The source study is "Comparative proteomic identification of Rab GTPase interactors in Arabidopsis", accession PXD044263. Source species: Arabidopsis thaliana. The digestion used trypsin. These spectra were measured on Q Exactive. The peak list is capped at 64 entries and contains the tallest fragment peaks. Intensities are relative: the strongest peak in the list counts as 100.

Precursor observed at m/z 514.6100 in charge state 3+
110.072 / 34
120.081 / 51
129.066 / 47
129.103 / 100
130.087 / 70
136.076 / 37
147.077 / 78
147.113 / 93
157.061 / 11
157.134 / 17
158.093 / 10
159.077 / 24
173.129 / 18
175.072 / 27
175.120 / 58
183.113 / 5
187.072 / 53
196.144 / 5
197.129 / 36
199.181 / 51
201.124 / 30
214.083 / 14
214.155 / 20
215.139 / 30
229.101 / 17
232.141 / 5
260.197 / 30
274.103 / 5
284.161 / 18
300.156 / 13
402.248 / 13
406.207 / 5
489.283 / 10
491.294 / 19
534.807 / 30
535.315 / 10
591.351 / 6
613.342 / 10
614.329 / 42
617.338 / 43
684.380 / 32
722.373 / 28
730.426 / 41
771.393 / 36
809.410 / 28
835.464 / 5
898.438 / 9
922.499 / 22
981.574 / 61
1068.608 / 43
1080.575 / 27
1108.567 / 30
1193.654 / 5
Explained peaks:
147.113	y1
260.197	y2
981.574	y8
491.294	y8++
1068.608	y9
534.807	y9++
591.351	y10++
684.380	y12++
175.072	b2
129.103	y1-H2O
130.087	y1-NH3
157.061	b2-H2O
214.083	b3-H2O
147.077	a2
274.103	SGE internal
300.156	GEI internal
Proposed peptide: SSGEISPEREPLIK
How sure: 90%
Formula: C66H112N18O24
Measured neutral mass: 1540.808 Da
Residues whose order the peaks leave open: G3-E4, P7-L12